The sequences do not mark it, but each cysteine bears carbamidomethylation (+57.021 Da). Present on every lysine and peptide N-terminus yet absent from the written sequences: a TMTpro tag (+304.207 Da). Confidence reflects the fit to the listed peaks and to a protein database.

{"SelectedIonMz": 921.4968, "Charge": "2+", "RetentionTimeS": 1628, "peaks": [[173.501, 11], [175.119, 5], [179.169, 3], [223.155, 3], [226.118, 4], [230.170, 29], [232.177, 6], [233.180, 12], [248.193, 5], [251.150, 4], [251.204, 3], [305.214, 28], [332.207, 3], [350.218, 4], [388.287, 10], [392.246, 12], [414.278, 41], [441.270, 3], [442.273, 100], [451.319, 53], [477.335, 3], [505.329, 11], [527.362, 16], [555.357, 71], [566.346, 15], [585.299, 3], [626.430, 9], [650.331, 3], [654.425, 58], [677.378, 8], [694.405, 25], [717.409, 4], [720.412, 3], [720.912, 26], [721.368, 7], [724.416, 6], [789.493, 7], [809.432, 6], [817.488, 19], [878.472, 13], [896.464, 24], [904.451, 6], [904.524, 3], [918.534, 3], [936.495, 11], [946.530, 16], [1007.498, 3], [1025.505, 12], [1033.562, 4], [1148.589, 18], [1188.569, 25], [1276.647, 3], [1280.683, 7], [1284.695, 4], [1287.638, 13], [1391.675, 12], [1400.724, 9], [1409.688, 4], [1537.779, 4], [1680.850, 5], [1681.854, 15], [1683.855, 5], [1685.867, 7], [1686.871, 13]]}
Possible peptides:
  HLVYESDQDK | secure, 99%
Calculated monoisotopic mass: 1840.9816 Da
Intensity explained: 68%
Backbone bonds with an ion: 9 of 9
Taxon: Rattus norvegicus
Measured neutral mass: 1840.979 Da
Peak labels: 451.319 (y1) | 566.346 (y2) | 694.405 (y3) | 809.432 (y4) | 896.464 (y5) | 1025.505 (y6) | 1188.569 (y7) | 1287.638 (y8) | 1400.724 (y9) | 442.273 (b1) | 555.357 (b2) | 654.425 (b3) | 817.488 (b4) | 946.530 (b5) | 1033.562 (b6) | 1148.589 (b7) | 1276.647 (b8) | 1391.675 (b9) | 677.378 (y3-NH3) | 1007.498 (y6-H2O) | 414.278 (a1) | 527.362 (a2) | 626.430 (a3) | 789.493 (a4) | 918.534 (a5) | 305.214 (intact tag)

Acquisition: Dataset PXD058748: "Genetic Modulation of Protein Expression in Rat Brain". Material from Rattus norvegicus was analysed. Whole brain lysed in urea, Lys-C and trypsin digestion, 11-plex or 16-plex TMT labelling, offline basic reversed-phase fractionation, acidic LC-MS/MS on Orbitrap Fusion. Sample details: material: whole brain. Proteins were cut into peptides with trypsin. Instrument = Orbitrap Fusion; fragmentation = HCD.